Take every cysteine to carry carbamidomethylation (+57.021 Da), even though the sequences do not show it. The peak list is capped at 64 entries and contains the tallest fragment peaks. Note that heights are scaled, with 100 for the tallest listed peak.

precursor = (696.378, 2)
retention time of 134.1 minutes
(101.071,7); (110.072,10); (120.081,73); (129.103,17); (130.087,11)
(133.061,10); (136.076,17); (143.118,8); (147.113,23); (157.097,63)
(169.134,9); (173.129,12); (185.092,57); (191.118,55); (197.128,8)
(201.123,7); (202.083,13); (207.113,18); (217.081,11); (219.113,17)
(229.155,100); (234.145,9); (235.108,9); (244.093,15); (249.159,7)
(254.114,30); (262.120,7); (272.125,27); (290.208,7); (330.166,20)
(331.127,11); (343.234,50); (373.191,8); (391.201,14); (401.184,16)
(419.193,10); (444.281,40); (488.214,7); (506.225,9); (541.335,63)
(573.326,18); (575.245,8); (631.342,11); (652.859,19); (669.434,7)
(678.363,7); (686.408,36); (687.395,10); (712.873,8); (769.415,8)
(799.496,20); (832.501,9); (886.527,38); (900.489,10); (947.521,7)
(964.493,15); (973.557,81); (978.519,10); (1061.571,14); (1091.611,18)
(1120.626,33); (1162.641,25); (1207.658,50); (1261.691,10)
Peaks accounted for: 147.113 = y1 +K; 343.234 = y3 +PV; 444.281 = y4 +T; 573.326 = y5 +E; 686.408 = y6 +I; 799.496 = y7 +I; 886.527 = y8 +S; 973.557 = y9 +S; 1120.626 = y10 +F; 1207.658 = y11 +S; 652.859 = y12^2 +P; 185.092 = b2 +SP; 272.125 = b3 +S; 419.193 = b4 +F; 506.225 = b5 +S; 129.103 = y1-H2O; 130.087 = y1-NH3; 229.155 = y2-NH3; 254.114 = b3-H2O; 401.184 = b4-H2O; 488.214 = b5-H2O; 575.245 = b6-H2O; 157.097 = a2; 391.201 = a4; 169.134 = internal PV-CO; 173.129 = internal SI-CO; 197.128 = internal PV; 201.123 = internal SI; 207.113 = internal SF-CO; 235.108 = internal SF; 120.081 = Imm-F
Top candidate: SPSFSSIIETPVK
Probability: 99%
Modified residues: none; Calculated mass: 1390.7344 Da; Cleavages seen: 11 of 12; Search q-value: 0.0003; Stretches of unproven order: P11-V12
Probably mixed in: AFNSELYSLNDYKPPISK, 3+, precursor 696.02. Ions: 219.113 = b2; 234.145 = y2; 541.335 = y5; 669.434 = y6; 947.521 = y8; 1061.571 = y9

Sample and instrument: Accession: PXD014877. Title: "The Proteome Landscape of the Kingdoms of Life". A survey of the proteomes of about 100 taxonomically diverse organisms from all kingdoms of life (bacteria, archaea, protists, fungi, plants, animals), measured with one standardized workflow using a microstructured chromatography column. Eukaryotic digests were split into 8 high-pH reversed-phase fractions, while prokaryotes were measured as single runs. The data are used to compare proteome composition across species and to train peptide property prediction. The sample: organism: Gallus gallus; fraction: high-pH fraction 7. Digestion: trypsin. Spectra from Q Exactive, fragmentation method HCD.